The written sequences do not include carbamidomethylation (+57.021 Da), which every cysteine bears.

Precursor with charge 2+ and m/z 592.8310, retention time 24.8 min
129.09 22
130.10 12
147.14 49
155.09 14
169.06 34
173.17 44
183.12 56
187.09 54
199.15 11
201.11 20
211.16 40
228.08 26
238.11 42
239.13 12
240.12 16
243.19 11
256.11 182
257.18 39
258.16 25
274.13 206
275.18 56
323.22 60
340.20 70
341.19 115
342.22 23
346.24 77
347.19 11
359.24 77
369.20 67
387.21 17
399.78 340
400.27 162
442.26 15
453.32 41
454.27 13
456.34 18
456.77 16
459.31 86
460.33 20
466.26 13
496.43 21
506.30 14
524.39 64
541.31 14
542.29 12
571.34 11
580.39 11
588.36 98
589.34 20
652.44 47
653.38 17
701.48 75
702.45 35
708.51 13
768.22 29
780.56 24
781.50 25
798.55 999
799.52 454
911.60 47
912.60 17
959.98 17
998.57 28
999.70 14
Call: EGSLPLELAQK (very high, 99%)
PTMs: none
Calculated mass: 1183.6449 Da
Error: +2.2 ppm
Share of listed intensity explained: 72%
Cleavages seen: 9 of 10
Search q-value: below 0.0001
Protein match: Regulatory protein ArsR (Nmar_1628, A9A646)
Location: 167-177
Measured neutral mass: 1183.647 Da
Residues whose order the peaks leave open: E1-G2
Annotated peaks:
- y1, 147.14
- y2, 275.18
- y3, 346.24
- y4, 459.31
- y5, 588.36
- y6, 701.48
- y7, 798.55
- y7++, 399.78
- y8, 911.60
- y9, 998.57
- b2, 187.09
- b3, 274.13
- y1-H2O, 129.09
- y7-H2O, 780.56
- y7-NH3, 781.50
- b2-H2O, 169.06
- b3-H2O, 256.11
- b4-H2O, 369.20
- a4, 359.24
- y4 isotope, 460.33
- y5 isotope, 589.34
- y6 isotope, 702.45
- y7 isotope, 799.52
- y8 isotope, 912.60
- y9 isotope, 999.70

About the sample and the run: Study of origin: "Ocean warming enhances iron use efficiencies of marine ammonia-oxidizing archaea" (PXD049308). The origin of the sample is Nitrosopumilus maritimus SCM1. Sample conditions: strain: SCM1; material: whole cells; medium: trace metal clean medium with 1 mM ammonia. The sample was digested using trypsin. What were the spectra measured on? Orbitrap Fusion. Fragment m/z values are accurate only to about 0.5.